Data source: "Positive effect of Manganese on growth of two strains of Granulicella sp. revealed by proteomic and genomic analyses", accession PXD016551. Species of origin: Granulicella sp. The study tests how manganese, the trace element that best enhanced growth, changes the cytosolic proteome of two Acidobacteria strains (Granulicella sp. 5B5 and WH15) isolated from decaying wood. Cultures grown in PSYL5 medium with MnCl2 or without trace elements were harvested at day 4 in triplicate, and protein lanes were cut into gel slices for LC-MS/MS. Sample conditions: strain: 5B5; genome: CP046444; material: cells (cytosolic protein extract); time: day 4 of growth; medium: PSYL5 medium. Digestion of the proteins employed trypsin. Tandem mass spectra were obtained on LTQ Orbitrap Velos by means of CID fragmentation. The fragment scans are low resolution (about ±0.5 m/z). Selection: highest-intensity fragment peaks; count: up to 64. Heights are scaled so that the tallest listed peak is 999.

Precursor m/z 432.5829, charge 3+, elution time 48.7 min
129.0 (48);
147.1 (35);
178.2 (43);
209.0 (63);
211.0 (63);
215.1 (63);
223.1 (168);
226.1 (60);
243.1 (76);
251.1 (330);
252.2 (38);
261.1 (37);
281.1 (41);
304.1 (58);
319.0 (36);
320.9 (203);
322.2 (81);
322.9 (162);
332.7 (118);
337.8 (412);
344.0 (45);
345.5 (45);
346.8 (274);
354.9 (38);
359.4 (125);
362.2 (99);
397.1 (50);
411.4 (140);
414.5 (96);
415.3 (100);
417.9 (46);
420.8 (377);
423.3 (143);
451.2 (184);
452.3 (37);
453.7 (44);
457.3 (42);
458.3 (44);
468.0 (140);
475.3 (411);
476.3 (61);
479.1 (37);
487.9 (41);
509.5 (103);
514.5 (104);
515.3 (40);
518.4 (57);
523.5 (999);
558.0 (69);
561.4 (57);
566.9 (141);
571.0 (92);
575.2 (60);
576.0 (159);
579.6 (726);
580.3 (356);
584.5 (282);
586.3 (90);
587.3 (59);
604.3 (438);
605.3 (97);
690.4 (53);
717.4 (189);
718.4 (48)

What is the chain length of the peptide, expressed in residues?
11 residues long.

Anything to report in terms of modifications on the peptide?
No, nothing to report.

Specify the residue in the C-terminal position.
Lysine, K.

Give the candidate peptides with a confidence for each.
HLAEKLELTNK [very strong, 99%]

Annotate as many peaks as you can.
y9++ = 523.5 | y10++ = 579.6 | y5 = 604.3 | b6-H2O++ = 337.8 | y4 = 475.3 | b2 = 251.1 | b6++ = 346.8 | y6 = 717.4 | b4 = 451.2 | a2 = 223.1 | y7++ = 423.3 | b8++ = 468.0 | b7++ = 411.4 | y6++ = 359.4 | b9-H2O++ = 509.5 | y3 = 362.2 | y5 isotope = 605.3 | y5-H2O = 586.3 | b3 = 322.2 | y4 isotope = 476.3 | b3-H2O = 304.1 | b9++ = 518.4 | y1-H2O = 129.0 | y6 isotope = 718.4 | y4-H2O = 457.3 | y8++ = 487.9 | y2 = 261.1 | b4 isotope = 452.3 | y1 = 147.1

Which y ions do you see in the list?
y1, y2, y3, y4, y5, y6, y7, y8, y9 and y10.

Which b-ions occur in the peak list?
b2, b3, b4, b6, b7, b8 and b9.

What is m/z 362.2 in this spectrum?
m/z 362.2 = y3; the last 3 residues (TNK), charge 1+.